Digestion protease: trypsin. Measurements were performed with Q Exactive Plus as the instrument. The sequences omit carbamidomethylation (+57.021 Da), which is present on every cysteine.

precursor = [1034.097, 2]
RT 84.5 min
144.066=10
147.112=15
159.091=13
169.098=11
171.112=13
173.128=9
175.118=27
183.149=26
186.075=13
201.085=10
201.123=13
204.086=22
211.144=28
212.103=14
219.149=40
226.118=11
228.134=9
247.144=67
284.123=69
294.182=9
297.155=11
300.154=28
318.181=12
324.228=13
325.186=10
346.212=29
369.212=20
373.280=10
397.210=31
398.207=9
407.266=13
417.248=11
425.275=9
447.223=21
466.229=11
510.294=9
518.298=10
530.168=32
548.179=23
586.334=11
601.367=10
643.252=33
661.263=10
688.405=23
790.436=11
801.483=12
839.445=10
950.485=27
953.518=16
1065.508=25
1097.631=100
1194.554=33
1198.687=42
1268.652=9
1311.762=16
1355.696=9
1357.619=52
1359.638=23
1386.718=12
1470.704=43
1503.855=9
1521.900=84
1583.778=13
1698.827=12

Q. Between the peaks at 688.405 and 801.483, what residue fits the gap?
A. The distance between the peaks is 113.078, which fits the residue mass of leucine or isoleucine (L/I), 113.084.

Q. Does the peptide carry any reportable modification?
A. No reportable modification.

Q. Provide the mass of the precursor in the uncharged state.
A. Take the m/z, subtract 1.00728, multiply what remains by 2, and you get 2066.179 Da.

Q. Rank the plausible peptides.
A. {"VFVAEPLLTPAQISGGNLLK": "99%"}

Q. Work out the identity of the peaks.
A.
147.112,y1
373.280,y3
601.367,y6
688.405,y7
801.483,y8
1097.631,y11
1198.687,y12
1311.762,y13
1521.900,y15
247.144,b2
346.212,b3
417.248,b4
219.149,a2
297.155,internal PAQ
300.154,internal VAE
318.181,internal FVA
324.228,internal PLL
397.210,internal VAEP
425.275,internal PLLT
447.223,internal FVAE
Apparently also in the isolation window: SLPADILYEDQQCLVFR, charge 2, m/z 1034.02; its peaks: y1 175.118, b2 201.123, b4 369.212, y7 950.485, y8 1065.508, y9 1194.554, y10 1357.619, y11 1470.704, y12 1583.778